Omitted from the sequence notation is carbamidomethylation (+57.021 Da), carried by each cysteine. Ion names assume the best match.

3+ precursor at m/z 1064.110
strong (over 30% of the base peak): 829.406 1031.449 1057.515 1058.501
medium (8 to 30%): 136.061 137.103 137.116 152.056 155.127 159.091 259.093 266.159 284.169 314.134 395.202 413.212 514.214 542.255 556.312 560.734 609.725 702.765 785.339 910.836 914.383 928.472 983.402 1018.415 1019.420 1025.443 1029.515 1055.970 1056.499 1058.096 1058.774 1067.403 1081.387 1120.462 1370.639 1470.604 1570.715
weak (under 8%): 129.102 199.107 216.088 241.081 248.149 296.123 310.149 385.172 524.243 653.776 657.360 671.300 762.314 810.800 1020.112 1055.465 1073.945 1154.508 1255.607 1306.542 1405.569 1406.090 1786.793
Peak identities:
  1057.515 b9
  1031.449 parent-H3PO4^3
  829.406 b7
  1058.501 b9 iso1
  928.472 b8
  1120.462 y9-H3PO4
  284.169 y2
  137.116 y1-H2O
  266.159 y2-H2O
  1370.639 b12
  983.402 y8-H3PO4
  155.127 y1
  314.134 internal-PTD
  395.202 y3-H2O
  542.255 y4
  159.091 immonium W
  1018.415 y17-H3PO4^2
  609.725 y9^2
  556.312 b4
  413.212 y3
  560.734 y9-H3PO4^2
  1029.515 a9
  1081.387 y8
  1055.970 b18^2 iso1
  910.836 y14^2
  914.383 y7
  702.765 y10^2
  259.093 internal-EE
  514.214 internal-PTDAE
  1058.096 parent-H2O^3
  1067.403 y17^2
  785.339 y6
  1570.715 b14
  1786.793 b16
  653.776 y10-H3PO4^2
  241.081 internal-EE-H2O
  1306.542 y10-H3PO4
  810.800 y12^2
  657.360 b5
  671.300 y5
  296.123 internal-PTD-H2O
  385.172 internal-PTDA
  524.243 y4-H2O
  1255.607 b11
  1055.465 b18^2
  199.107 internal-PT
  1154.508 b20-H3PO4^2
Peptide call: R[+10.0083]EFITGDVEPTDAESEWHS[+79.9663]ENEEEEK[+8.0142] (confidence 99%)
Modified residues: a heavy SILAC label on R1, phosphorylation on S19 and a heavy SILAC label on K26; Molecular formula: C118[13C]12H191N28[15N]6O57P; Bond coverage: 18 of 25; Source protein: Nucleosome assembly protein 1-like 4 (NAP1L4, Q99733); Residues: 107-132; Species: Homo sapiens; Precursor neutral mass: 3189.308 Da; Residues whose order the peaks leave open: R1-I4, G6-D7, P10-T11, A13-E14, S15-E16

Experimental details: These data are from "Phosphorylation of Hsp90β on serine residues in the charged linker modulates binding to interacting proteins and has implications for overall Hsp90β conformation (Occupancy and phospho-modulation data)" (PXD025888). Sample source (organism): Homo sapiens. The instrument used was Orbitrap Fusion.